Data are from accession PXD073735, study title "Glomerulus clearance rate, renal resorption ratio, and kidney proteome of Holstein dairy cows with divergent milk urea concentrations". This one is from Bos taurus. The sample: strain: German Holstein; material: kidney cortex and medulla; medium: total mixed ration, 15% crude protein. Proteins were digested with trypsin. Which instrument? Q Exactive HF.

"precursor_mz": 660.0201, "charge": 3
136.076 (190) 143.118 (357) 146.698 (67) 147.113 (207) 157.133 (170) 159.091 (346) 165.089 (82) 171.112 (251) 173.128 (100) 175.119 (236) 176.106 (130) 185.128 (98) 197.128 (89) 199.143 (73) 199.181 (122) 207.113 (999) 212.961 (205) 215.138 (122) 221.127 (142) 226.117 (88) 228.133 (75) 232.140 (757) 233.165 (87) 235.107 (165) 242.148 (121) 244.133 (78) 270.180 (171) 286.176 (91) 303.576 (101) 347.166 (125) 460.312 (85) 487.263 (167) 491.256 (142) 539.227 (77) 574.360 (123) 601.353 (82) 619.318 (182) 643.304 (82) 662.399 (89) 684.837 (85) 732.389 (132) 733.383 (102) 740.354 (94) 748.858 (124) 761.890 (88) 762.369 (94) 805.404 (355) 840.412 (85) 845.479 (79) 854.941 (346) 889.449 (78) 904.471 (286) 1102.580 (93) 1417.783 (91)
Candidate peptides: {"AVVVIQDIFGWQLPNTR plus a sodium ion in place of a proton (+21.982 Da), site not determined": "low"}
Peak identities: a(2) 143.118, imm W 159.091, b(2) 171.112, y(1) 175.119, y(4)++ 244.133, b(3) 270.180, y(4) 487.263, y(11)++ 684.837, y(12)-NH3++ 740.354, y(12)++ 748.858, y(13)++ 805.404, y(14)++ 854.941, y(15)++ 904.471